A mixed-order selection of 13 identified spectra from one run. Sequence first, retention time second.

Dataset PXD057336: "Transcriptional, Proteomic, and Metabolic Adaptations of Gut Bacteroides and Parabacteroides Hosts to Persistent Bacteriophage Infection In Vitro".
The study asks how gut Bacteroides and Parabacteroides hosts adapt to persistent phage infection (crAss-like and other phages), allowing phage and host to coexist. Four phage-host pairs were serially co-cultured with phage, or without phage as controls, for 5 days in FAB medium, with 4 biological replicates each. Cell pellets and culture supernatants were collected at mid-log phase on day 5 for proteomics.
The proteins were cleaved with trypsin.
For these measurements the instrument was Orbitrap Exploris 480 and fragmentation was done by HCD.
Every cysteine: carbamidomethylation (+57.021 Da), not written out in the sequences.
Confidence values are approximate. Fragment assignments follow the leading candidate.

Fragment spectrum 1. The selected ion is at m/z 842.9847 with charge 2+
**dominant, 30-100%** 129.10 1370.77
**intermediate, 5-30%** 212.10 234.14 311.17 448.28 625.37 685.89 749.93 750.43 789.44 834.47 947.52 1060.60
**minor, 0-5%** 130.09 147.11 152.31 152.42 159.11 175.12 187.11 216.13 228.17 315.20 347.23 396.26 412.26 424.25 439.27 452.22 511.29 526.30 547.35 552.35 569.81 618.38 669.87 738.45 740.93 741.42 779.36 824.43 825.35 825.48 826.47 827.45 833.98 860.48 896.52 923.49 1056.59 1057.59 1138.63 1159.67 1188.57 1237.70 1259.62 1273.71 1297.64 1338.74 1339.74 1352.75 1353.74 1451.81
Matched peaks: y1-H2O (129.10), y14 (1370.77), y15(2+) isotope (750.43), y15(2+) (749.93), y10 (947.52), y11 (1060.60), int. PNV (311.17), y4 (448.28), y14(2+) (685.89), y2 (234.14), y8 (789.44), b6 (625.37), precursor-NH3(2+) (834.47), int. PN (212.10), a2 (159.11), y9 (860.48), y1 (147.11), b7 (738.45), int. PNVI (424.25), y3 (347.23), b3 (315.20), y13 (1273.71), y14-NH3 (1353.74), y12 (1159.67), b2 (187.11), int. VKPN (439.27), b13 (1237.70), y15-NH3(2+) (741.42), b12(2+) (569.81), y14-H2O (1352.75), precursor-H2O(2+) (833.98), b12 (1138.63), y5 (547.35), b8 (825.48), y6 (618.38), y1-NH3 (130.09), int. VK (228.17), b9 (896.52), b5 (526.30), y15-H2O(2+) (740.93), b14 isotope (1339.74), b4 (412.26), y2-H2O (216.13), int. PNVIS (511.29), b14(2+) (669.87), b15 (1451.81), b14 (1338.74)
Sequences that fit:
1. SVKPNVISAGNAVTLSK (99%)
tR = 53.1 min

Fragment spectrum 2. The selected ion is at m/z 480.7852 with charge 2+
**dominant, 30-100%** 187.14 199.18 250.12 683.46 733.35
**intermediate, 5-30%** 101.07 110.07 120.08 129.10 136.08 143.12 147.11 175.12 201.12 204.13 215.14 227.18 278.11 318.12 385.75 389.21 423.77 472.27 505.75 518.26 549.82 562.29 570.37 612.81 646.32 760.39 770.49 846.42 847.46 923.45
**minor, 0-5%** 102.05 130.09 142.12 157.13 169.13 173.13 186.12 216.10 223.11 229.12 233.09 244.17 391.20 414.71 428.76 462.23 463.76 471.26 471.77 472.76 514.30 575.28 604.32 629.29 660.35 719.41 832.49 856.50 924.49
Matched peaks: y6 (683.46), a2 (250.12), y1-H2O (129.10), imm. Y (136.08), y5 (570.37), b2 (278.11), y1 (147.11), precursor-NH3(2+) (472.27), y7(2+) (423.77), y2 (244.17), y1-NH3 (130.09), b5 (604.32), b3 (391.20)
Sequences that fit:
1. NYIGRLPK (99%)
tR = 42.3 min

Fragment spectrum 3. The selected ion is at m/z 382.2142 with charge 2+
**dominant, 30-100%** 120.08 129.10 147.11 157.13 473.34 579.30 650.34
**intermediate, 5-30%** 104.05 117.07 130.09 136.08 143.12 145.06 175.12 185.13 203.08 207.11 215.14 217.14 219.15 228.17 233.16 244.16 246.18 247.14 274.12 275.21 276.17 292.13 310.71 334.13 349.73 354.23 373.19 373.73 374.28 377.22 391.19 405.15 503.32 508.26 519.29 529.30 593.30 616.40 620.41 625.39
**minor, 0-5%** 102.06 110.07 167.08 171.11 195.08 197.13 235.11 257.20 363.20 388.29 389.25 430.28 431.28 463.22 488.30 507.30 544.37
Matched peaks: y1-H2O (129.10), y6 (650.34), y5 (579.30), a2 (157.13), y1 (147.11), int. AAM (274.12), imm. M (104.05), b2 (185.13), a3 (228.17), y1-NH3 (130.09), int. AMM (334.13), y2 (246.18), y3 (377.22), y4 (508.26)
Sequences that fit:
1. LAAMMVK (99%)
tR = 48.5 min

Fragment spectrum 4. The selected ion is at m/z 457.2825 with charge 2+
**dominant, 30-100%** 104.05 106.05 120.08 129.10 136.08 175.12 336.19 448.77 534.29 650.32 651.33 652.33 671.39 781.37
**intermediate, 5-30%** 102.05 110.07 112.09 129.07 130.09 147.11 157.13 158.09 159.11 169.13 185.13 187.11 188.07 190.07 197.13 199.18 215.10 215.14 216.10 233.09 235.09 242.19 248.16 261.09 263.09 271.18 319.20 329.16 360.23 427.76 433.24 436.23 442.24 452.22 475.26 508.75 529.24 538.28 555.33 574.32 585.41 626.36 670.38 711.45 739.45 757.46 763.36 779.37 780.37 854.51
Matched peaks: y1 (175.12), precursor-NH3(2+) (448.77), b6 (626.36), b7 (739.45), b3 (329.16), y5 (585.41), y7 (757.46), a7 (711.45), y1-NH3 (158.09), b5 (555.33), y2-NH3 (271.18), b4 (442.24), imm. R-NH3 (112.09)
Sequences that fit:
1. RGDLIALR (99%)
tR = 47.9 min

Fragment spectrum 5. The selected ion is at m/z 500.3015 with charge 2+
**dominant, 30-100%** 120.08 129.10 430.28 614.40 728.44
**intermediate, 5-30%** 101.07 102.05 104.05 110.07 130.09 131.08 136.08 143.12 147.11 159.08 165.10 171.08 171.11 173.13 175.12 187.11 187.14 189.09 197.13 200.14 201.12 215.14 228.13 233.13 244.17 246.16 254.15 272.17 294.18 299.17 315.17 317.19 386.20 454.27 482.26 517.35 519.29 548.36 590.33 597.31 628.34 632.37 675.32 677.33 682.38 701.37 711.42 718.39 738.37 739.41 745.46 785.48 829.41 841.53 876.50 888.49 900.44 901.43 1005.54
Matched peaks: y7 (728.44), y6 (614.40), y4 (430.28), a3 (244.17), y1 (175.12), b3-H2O (254.15), y8 (841.53), y3 (317.19), b2 (159.08), y7-NH3 (711.42), a2 (131.08), int. NLA (299.17), b4 (386.20), int. SIN (315.17), b5-NH3 (482.26), y2 (246.16)
Sequences that fit:
1. ASINLALAAR (99%)
Probably co-isolated: LGIQAFQPK (2+), giving y1 (147.11), b2 (171.11), y4 (519.29), y5 (590.33), y6 (718.39), y8 (888.49)
tR = 62.0 min

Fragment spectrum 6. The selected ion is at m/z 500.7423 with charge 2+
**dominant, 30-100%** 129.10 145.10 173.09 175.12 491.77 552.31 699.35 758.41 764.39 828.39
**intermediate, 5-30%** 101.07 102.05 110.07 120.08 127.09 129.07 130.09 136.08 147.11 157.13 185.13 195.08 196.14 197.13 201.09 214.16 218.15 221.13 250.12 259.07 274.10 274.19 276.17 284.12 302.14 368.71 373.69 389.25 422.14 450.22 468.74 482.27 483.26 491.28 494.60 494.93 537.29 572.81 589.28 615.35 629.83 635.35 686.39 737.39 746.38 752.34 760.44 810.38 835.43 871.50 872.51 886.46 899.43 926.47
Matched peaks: a2 (145.10), y6 (828.39), b2 (173.09), y6-CH4SO (764.39), y4 (552.31), y5 (699.35), y1 (175.12), y2 (276.17), imm. Y (136.08), y5-CH4SO (635.35), y3 (389.25), y7 (899.43), imm. E (102.05), y7-CH4SO (835.43), b3 (302.14), precursor-CH4SO(2+) (468.74), y6-H2O (810.38), b3-H2O (284.12), y7(2+) (450.22)
Sequences that fit:
1. TAEM[+15.9949]YLTR (99%)
tR = 43.4 min

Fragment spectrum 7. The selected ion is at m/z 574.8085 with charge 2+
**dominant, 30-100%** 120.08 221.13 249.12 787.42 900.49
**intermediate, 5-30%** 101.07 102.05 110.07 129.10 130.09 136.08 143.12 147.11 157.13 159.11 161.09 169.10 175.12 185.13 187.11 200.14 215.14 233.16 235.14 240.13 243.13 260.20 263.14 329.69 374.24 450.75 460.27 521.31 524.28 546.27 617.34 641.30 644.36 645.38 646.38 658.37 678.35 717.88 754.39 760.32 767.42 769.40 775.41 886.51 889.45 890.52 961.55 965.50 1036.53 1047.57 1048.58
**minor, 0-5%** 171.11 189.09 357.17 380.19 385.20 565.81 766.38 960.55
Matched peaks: a2 (221.13), y7 (900.49), b2 (249.12), y6 (787.42), imm. F (120.08), y1-H2O (129.10), y5 (658.37), y1 (147.11), y4 (521.31), y7(2+) (450.75), y1-NH3 (130.09), y8(2+) (524.28), imm. H (110.07), int. IE-CO (215.14), y3 (374.24), int. IE (243.13), y6-H2O (769.40), y2 (260.20), y8 (1047.57), imm. E (102.05), y5(2+) (329.69), precursor-H2O(2+) (565.81), int. IEH (380.19), y6-H2O(2+) (385.20)
Sequences that fit:
1. TFIEHFNLK (99%)
tR = 60.4 min

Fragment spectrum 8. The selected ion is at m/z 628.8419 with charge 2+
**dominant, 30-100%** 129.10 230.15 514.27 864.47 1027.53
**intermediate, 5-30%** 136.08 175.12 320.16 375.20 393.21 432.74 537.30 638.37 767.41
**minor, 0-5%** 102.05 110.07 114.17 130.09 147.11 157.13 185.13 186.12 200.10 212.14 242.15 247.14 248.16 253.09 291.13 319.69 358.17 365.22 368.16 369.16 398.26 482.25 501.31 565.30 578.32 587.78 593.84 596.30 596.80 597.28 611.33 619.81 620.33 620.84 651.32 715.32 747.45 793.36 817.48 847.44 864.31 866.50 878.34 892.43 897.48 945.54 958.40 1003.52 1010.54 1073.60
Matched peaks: y7 (864.47), y8 (1027.53), y8(2+) (514.27), b2 (230.15), b3 (393.21), y7(2+) (432.74), b3-H2O (375.20), y5 (638.37), imm. Y (136.08), y1 (175.12), y6 (767.41), b2-H2O (212.14), imm. H (110.07), y9(2+) (578.32), y4 (501.31), precursor-NH3(2+) (620.33), y7-NH3 (847.44), y5(2+) (319.69), a3 (365.22), imm. E (102.05)
Sequences that fit:
1. TKYPEHNLVR (99%)
tR = 37.0 min

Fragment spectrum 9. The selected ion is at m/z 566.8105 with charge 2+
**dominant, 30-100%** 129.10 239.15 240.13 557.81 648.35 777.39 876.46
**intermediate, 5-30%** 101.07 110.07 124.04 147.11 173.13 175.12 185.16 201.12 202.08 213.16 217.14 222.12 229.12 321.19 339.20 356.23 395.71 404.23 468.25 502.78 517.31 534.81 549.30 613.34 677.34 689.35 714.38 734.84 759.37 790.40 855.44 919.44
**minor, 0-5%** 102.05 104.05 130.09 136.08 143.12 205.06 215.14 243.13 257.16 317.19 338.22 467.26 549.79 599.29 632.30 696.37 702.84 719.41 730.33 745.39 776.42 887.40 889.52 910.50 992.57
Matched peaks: precursor-H2O(2+) (557.81), y8 (876.46), y7 (777.39), b2-NH3 (240.13), b2-H2O (239.15), y6 (648.35), y5 (517.31), y4 (404.23), int. LS (201.12), y1 (175.12), b3-NH3 (339.20), b3 (356.23), y9(2+) (502.78), int. LS-CO (173.13), b4-NH3 (468.25), int. VE (229.12), a1 (101.07), b5-NH3 (599.29), imm. E (102.05), imm. M (104.05), y3 (317.19), b3-H2O (338.22), b2 (257.16), b4-H2O (467.26)
Sequences that fit:
1. QKVEMLSAAR (99%)
tR = 40.4 min

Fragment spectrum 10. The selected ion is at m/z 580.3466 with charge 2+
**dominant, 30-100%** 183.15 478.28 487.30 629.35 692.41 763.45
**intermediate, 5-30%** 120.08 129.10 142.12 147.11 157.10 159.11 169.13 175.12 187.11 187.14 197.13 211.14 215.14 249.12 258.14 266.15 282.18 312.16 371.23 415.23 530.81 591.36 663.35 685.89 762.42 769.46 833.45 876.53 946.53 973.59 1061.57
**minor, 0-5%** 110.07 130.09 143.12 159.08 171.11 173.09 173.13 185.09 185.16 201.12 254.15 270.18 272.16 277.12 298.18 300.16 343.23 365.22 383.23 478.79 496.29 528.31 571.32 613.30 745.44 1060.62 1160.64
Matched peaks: y7 (763.45), y9(2+) (487.30), int. PI-CO (183.15), y6 (692.41), y4 (478.28), y9 (973.59), int. PI (211.14), y8 (876.53), y5 (591.36), int. PIA (282.18), a2 (159.11), imm. F (120.08), b2 (187.11), int. SP-CO (157.10), y10(2+) (530.81), y1 (175.12), b3-H2O (266.15), int. PIAT (383.23), int. LG-CO (143.12), y7-H2O (745.44), int. AT (173.09), int. SP (185.09), int. LG (171.11), y10 (1060.62), int. SPI (298.18)
Sequences that fit:
1. VSPIATLGFVR (99%)
Probably co-isolated: ITGVIPVDLAVEQMKK (3+), giving y1 (147.11), b2 (215.14), b3 (272.16), b4 (371.23), y5 (663.35), y6 (762.42), y7 (833.45), y9 (1061.57)
tR = 83.9 min

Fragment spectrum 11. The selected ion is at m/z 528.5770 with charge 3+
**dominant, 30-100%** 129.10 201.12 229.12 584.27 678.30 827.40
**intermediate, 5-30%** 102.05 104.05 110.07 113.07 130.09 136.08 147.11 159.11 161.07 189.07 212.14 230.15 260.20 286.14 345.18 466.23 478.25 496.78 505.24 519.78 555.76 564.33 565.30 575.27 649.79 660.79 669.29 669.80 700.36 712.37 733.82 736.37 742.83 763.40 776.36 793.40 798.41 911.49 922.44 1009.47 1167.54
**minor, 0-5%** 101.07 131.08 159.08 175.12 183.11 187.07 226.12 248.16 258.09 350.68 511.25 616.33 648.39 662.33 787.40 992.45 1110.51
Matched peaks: y1-H2O (129.10), a2 (201.12), y13(2+) (678.30), b2 (229.12), y11(2+) (584.27), y7 (793.40), y14(2+) (742.83), y9 (1009.47), y1 (147.11), y14-H2O(2+) (733.82), imm. E (102.05), b3 (286.14), y8 (922.44), y11 (1167.54), y9(2+) (505.24), y12(2+) (649.79), int. GM-CO (161.07), y1-NH3 (130.09), y10(2+) (555.76), y13-NH3(2+) (669.80), imm. M (104.05), int. GM (189.07), y11-H2O(2+) (575.27), y4 (564.33), y6 (736.37), y7-NH3 (776.36), int. GT (159.08), y10 (1110.51), y2(2+) (131.08), int. EG (187.07), y5-NH3 (662.33), y9-NH3 (992.45)
Sequences that fit:
1. VEGMGTSEGGDRFNK (99%)
Probably co-isolated: TKDFVAM[+15.9949]TK (2+), giving b2 (230.15), y2 (248.16), b3 (345.18), y4 (466.23), y5 (565.30), y6 (712.37), y7 (827.40)
tR = 38.8 min

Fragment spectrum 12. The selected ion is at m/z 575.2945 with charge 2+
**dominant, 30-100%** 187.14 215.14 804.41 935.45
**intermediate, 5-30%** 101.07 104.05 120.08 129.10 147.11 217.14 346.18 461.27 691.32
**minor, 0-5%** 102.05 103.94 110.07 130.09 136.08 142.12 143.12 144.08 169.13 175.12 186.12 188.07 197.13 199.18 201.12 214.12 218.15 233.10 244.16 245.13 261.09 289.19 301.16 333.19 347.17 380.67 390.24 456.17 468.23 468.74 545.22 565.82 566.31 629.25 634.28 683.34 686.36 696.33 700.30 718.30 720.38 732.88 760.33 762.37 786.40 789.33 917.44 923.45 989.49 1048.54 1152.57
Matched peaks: a2 (187.14), y9 (935.45), b2 (215.14), y8 (804.41), y7 (691.32), imm. M (104.05), int. LM-CO (217.14), y1-H2O (129.10), y1 (147.11), b3 (346.18), y5 (461.27), int. LM (245.13), y3 (289.19), y4 (390.24), y2 (218.15), y1-NH3 (130.09), y9(2+) (468.23), y9-H2O (917.44), b2-H2O (197.13), y10 (1048.54), y2-NH3 (201.12), y8-H2O (786.40)
Sequences that fit:
1. TLMLDDATAAK (99%)
tR = 56.7 min

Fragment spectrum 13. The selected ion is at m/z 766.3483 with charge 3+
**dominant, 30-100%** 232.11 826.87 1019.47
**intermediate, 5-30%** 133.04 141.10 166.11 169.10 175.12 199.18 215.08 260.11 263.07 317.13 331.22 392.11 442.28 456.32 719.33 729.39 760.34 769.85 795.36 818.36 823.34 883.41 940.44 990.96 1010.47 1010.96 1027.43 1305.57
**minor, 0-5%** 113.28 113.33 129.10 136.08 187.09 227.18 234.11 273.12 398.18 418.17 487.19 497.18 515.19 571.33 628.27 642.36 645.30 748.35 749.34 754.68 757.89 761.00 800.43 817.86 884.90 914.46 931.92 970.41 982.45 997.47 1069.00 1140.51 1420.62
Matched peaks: y18(2+) (1019.47), a2 (232.11), y14(2+) (826.87), y16(2+) (940.44), y15(2+) (883.41), b2 (260.11), y12(2+) (719.33), y18-NH3(2+) (1010.96), y17(2+) (990.96), y2 (331.22), y18-H2O(2+) (1010.47), a1 (133.04), y13(2+) (769.85), b3 (317.13), y6 (795.36), y14-NH3(2+) (818.36), y2(2+) (166.11), y1 (175.12), precursor-H2O(3+) (760.34), y19(2+) (1069.00), y16-NH3(2+) (931.92), b4 (418.17), y14-H2O(2+) (817.86), y6(2+) (398.18), y12-NH3 (1420.62), b5-NH3 (515.19), int. GTN (273.12), y17-NH3(2+) (982.45), b6 (645.30), b6-NH3 (628.27)
Sequences that fit:
1. CVGTNINTPIETSDMSMDRR (99%)
Probably co-isolated: ILDEM[+15.9949]NASAEPVRA (2+), giving b2 (227.18), y4 (442.28), y6 (642.36), y7 (729.39), y8 (800.43), y9 (914.46), y12 (1305.57)
tR = 61.5 min